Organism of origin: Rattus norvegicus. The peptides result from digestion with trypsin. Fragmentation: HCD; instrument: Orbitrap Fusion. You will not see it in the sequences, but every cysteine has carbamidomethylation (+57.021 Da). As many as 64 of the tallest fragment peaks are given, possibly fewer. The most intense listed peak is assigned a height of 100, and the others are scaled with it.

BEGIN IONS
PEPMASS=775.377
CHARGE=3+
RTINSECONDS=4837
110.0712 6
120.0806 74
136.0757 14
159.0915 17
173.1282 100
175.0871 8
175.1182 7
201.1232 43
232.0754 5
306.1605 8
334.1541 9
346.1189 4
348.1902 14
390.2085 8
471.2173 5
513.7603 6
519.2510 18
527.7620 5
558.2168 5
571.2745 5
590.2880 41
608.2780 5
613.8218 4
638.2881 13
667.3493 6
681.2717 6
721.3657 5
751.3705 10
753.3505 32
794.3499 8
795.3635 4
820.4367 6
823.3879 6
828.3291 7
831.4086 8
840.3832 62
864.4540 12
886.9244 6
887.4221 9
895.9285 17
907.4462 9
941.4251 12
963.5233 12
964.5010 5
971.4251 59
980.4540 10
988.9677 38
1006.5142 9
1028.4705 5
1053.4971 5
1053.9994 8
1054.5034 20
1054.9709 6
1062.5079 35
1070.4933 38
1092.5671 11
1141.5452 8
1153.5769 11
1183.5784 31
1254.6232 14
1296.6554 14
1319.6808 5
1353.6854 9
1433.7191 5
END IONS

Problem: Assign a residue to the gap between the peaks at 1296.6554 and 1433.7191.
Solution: The residue matching the gap of 137.0637 is histidine (H), residue mass 137.0589.

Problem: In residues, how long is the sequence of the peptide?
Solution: Its length is 19 residues.

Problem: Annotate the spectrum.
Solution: 175.1182 y1+, 390.2085 y3+, 519.2510 y4+, 590.2880 y5+, 753.3505 y6+, 840.3832 y7+, 971.4251 y8+, 1070.4933 y9+, 1183.5784 y10+, 1296.6554 y11+, 1433.7191 y12+, 831.4086 y14++, 895.9285 y15++, 988.9677 y16++, 1062.5079 y17++, 201.1232 b2+, 348.1902 b3+, 1141.5452 b9+, 571.2745 b9++, 1254.6232 b10+, 1353.6854 b11+, 886.9244 y15-H2O++, 887.4221 y15-NH3++, 980.4540 y16-NH3++, 1053.4971 y17-H2O++, 1053.9994 y17-NH3++, 173.1282 a2+, 306.1605 int FW-CO, 334.1541 int FW, 110.0712 immonium H, 120.0806 immonium F, 136.0757 immonium Y, 159.0915 immonium W

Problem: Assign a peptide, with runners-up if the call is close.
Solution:
1. SLFWENNHLLVMSYAENTR, confident
Looks chimeric with: ACNLEVILGFDGSR [z=2] - 232.0754 b2+, 346.1189 b3+, 638.2881 y6+, 751.3705 y7+, 864.4540 y8+, 963.5233 y9+, 1092.5671 y10+